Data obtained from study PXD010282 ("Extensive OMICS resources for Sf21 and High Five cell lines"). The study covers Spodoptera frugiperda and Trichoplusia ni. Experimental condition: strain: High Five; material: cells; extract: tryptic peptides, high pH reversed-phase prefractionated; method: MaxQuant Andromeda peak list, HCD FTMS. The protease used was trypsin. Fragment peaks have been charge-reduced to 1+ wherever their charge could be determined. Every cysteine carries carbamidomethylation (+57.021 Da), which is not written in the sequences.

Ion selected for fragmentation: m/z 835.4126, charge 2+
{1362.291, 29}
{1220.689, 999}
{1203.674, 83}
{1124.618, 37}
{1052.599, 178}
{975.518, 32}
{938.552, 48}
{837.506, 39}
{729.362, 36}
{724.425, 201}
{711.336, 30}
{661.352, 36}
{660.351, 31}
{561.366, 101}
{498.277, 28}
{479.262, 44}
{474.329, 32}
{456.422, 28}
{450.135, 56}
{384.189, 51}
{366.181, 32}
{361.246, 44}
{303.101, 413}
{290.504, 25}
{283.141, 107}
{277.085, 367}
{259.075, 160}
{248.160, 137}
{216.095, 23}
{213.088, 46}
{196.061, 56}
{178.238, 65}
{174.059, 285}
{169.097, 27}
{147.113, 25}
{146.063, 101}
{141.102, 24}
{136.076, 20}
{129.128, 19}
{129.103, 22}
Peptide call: (+42.01)-MEM(+15.99)PANTIYSLITK
ID confidence: 99%
Elemental formula: C73H120N16O24S2
Monoisotopic mass: 1668.8103 Da
Precursor mass error: +0.2 ppm
Intensity explained: 85%
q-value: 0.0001
Taxon: Trichoplusia ni
Ions assigned: {"129.103": "y1-18", "136.076": "Imm-Y", "141.102": "int. PA-28", "146.063": "a1", "147.113": "y1", "169.097": "int. PA", "174.059": "b1", "248.160": "y2", "259.075": "int. EM(+15.99)-18", "277.085": "int. EM(+15.99)", "283.141": "int. PAN", "303.101": "b2", "361.246": "y3", "384.189": "int. PANT", "450.135": "b3", "474.329": "y4", "561.366": "y5", "724.425": "y6", "837.506": "y7", "938.552": "y8", "1052.599": "y9", "1203.674": "y11-17", "1220.689": "y11"}